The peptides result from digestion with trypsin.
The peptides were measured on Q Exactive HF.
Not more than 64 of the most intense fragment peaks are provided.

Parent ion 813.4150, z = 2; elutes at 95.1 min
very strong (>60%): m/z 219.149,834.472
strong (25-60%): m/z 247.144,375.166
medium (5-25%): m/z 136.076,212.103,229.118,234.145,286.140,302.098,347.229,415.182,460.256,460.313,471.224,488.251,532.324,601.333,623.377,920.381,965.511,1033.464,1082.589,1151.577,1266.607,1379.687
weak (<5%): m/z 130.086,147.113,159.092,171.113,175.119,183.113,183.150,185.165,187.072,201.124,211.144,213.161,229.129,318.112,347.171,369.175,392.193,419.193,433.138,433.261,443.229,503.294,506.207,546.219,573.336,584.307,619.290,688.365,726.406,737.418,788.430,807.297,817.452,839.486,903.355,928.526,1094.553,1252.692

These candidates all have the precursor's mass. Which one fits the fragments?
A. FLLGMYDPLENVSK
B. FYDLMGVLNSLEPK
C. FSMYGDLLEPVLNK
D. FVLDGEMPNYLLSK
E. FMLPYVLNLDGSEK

Answer: D

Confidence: 0.99
Fragment ions:
130.086: y1-NH3
136.076: imm. Y
147.113: y1
183.113: internal LS-H2O
185.165: internal VL-CO
187.072: internal GE
201.124: internal LS
212.103: internal PN
213.161: internal VL
219.149: a2
229.118: internal LD
234.145: y2
247.144: b2
286.140: internal LDG
302.098: internal DGE
318.112: internal GEM
347.229: y3
375.166: internal PNY
415.182: internal LDGE
433.138: internal DGEM
460.313: y4
488.251: internal PNYL
506.207: internal MPNY
601.333: internal PNYLL
623.377: y5
688.365: internal PNYLLS
737.418: y6
817.452: y7-NH3
834.472: y7
965.511: y8
1094.553: y9
1151.577: y10
1266.607: y11
1379.687: y12